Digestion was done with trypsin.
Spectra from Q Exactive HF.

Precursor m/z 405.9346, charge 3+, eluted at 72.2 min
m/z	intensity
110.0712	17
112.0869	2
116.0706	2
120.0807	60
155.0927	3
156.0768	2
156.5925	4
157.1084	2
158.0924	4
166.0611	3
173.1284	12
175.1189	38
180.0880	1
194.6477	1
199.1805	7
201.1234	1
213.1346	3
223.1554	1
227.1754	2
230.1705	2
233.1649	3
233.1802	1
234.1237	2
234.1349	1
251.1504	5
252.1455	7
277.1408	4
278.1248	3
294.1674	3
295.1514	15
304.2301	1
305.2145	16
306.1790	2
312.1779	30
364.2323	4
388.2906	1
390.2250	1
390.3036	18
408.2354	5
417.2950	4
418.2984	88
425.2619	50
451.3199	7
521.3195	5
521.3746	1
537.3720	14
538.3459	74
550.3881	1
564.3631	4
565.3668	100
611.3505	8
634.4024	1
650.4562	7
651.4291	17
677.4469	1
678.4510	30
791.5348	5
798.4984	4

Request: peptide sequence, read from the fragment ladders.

The precursor at m/z 405.9346, charge 3+, has a neutral mass of 1214.782 Da.

y ions in order from the C-terminus, measured from water plus a proton (19.018):
y1 175.1189: +156.1011 = R
y2 312.1779: +137.0590 = H
y3 425.2619: +113.0840 = L/I
y4 538.3459: +113.0840 = L/I
y5 651.4291: +113.0832 = L/I
y6 798.4984: +147.0693 = F
Going from the last y ion to the whole peptide (MH+): 417.29 = L/I with the terminal +304.21

b ions read from the N-terminal end; the starting point is a proton (1.007):
b1 418.2984: +417.2911 = L/I with the terminal +304.21
b2 565.3668: +147.0684 = F
b3 678.4510: +113.0842 = L/I
b4 791.5348: +113.0838 = L/I
Subtracting water and the last b ion from MH+: 406.24 = a stretch of undetermined residues

matched_peptide = (tmtpro)-LFILIHR; calculated_mass = 1214.782 Da. The steps do not tell L from I, so the letters chosen there are not shown by the ladders.

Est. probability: 0.99
Fragment ions: b2+ = 565.3668 | b1+ = 418.2984 | y4+ = 538.3459 | imm. F = 120.0807 | y3+ = 425.2619 | y1+ = 175.1189 | b3+ = 678.4510 | y2+ = 312.1779 | a1+ = 390.3036 | y5+ = 651.4291 | imm. H = 110.0712 | intact tag = 305.2145 | y2-NH3+ = 295.1514 | a2+ = 537.3720 | a3+ = 650.4562 | int(IL-CO) = 199.1805 | int(IH) = 251.1504 | y3-NH3+ = 408.2354 | y4-NH3+ = 521.3195 | b4+ = 791.5348 | int(LIH) = 364.2323 | y6+ = 798.4984 | y2++ = 156.5925 | y1-NH3+ = 158.0924 | y3++ = 213.1346 | y2-H2O+ = 294.1674 | y1-H2O+ = 157.1084 | imm. R-NH3 = 112.0869 | int(IL) = 227.1754 | int(IH-CO) = 223.1554 | y5-NH3+ = 634.4024